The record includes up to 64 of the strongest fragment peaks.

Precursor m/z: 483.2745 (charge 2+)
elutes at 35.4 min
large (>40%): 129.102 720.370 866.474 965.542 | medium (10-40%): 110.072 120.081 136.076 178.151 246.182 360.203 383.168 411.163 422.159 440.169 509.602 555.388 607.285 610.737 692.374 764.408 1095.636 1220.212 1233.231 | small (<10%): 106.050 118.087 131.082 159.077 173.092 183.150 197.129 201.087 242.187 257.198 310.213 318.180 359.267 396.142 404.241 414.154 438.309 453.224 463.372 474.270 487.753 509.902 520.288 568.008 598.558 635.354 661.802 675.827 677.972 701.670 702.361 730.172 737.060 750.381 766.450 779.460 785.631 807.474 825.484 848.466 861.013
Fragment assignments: 118.087 (y1); 246.182 (y2); 359.267 (y3); 555.388 (y5); 807.474 (y7); 404.241 (y7^2); 159.077 (b2); 411.163 (b4); 607.285 (b6); 720.370 (b7); 848.466 (b8); 702.361 (b7-18); 131.082 (a2); 383.168 (a4); 692.374 (a7); 474.270 (prec-18^2); 965.542 (prec); 310.213 (internal-PVI); 438.309 (internal-PVIK); 110.072 (imm H)
Peptide call: SADHPVIKV
Estimated probability: 99%
PTMs: none
Monoisotopic mass: 964.5342 Da
Matched intensity: 43%
Cleavages seen: 5 of 8
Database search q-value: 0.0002
Protein: Ubiquitin-protein ligase E3C (UBE3C, Q15386)
Organism: Homo sapiens
Residues the ladder does not order: S1-A2, D3-H4, P5-V6

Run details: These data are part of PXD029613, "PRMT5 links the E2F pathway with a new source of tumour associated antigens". The specimen is from Homo sapiens. Experimental condition: strain: HCT116; material: colon cancer cells. There was no protease digestion in this experiment. Which instrument? Orbitrap Fusion Lumos.